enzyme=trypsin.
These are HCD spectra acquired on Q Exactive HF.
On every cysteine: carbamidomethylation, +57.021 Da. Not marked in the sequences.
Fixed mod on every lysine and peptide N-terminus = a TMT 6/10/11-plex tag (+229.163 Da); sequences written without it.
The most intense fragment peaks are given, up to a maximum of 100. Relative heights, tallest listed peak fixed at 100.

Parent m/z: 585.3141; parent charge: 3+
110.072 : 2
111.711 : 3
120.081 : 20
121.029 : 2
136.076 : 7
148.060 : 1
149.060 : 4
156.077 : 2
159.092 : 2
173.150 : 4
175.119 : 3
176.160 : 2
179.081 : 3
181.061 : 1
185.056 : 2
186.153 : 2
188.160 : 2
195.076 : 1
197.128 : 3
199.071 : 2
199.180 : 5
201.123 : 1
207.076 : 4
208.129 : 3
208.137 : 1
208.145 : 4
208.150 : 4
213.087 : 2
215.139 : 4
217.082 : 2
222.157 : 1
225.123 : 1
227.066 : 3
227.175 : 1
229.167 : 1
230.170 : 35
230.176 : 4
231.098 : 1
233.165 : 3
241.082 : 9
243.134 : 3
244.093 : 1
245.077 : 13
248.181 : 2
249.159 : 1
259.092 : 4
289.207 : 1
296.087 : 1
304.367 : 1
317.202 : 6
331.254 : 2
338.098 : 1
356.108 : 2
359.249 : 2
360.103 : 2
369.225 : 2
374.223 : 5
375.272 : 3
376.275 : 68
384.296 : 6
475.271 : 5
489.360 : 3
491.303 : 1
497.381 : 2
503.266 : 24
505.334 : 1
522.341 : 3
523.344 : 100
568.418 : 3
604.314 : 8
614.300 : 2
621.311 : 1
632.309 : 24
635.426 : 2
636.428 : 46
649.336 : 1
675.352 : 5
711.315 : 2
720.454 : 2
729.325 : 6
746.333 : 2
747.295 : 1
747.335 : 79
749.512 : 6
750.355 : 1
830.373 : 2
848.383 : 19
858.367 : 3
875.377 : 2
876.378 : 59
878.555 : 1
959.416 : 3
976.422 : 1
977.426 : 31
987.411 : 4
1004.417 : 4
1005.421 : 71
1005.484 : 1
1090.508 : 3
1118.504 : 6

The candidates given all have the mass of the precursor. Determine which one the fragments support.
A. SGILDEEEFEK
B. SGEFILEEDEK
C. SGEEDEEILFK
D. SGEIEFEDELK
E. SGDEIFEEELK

C, peptide SGEEDEEILFK. How many b and y ions match? 3 for A, 4 for B, 13 for C, 5 for D and 4 for E.

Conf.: 0.99
Assigned peaks: 376.275 (y1); 523.344 (y2); 636.428 (y3); 749.512 (y4); 878.555 (y5); 317.202 (b1); 374.223 (b2); 503.266 (b3); 632.309 (b4); 747.335 (b5); 876.378 (b6); 1005.421 (b7); 1118.504 (b8); 359.249 (y1-NH3); 505.334 (y2-H2O); 614.300 (b4-H2O); 729.325 (b5-H2O); 858.367 (b6-H2O); 987.411 (b7-H2O); 289.207 (a1); 475.271 (a3); 604.314 (a4); 848.383 (a6); 977.426 (a7); 1090.508 (a8); 199.180 (internal-IL-CO); 215.139 (internal-EI-CO); 217.082 (internal-ED-CO); 225.123 (internal-EI-H2O); 227.066 (internal-ED-H2O); 227.175 (internal-IL); 231.098 (internal-EE-CO); 241.082 (internal-EE-H2O); 243.134 (internal-EI); 245.077 (internal-ED); 259.092 (internal-EE); 120.081 (F immonium); 230.170 (cleaved tag)